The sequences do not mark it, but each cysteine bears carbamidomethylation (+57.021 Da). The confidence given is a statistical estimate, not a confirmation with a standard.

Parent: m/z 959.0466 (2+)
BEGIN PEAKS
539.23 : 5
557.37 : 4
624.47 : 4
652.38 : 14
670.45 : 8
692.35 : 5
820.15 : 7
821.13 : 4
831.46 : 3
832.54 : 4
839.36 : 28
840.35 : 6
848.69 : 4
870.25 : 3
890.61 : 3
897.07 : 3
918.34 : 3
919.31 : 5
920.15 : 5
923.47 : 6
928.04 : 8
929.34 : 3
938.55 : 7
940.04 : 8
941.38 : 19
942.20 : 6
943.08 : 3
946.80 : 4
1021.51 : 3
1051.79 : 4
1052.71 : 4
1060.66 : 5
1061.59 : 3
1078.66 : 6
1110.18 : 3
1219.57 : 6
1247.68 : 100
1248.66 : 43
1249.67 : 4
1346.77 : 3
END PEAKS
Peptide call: ALGIDTVPVLVGPFSYLR (90%)
Mods: none
Molecular formula: C91H145N21O24
Calculated mass: 1916.0771 Da
Explained intensity: 64%
Cleavages seen: 5 of 17
Source protein: 5-methyltetrahydropteroyltriglutamate--homocysteine S-methyltransferase (KP509_14G083200, A0A8T2TEU5)
Residues: 146-163
Observed mass: 1916.079 Da
Fragment ions: 624.47 -> y11(2+); 652.38 -> b7-H2O; 670.45 -> b7; 839.36 -> y7; 840.35 -> y7 13C; 938.55 -> y8; 1051.79 -> y9; 1060.66 -> b11-H2O; 1061.59 -> b11-H2O 13C; 1078.66 -> b11; 1247.68 -> y11; 1248.66 -> y11 13C; 1346.77 -> y12

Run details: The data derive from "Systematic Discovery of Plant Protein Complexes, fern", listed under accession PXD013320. The sample material stems from Ceratopteris richardii. Recorded for this sample: run type: fraction series; material: frond extract; extract: native extract, size exclusion chromatography. Peptides were produced with trypsin as the protease. Measurements were performed with Orbitrap Fusion as the instrument. Low-resolution MS/MS; allow 0.5 m/z on fragment masses.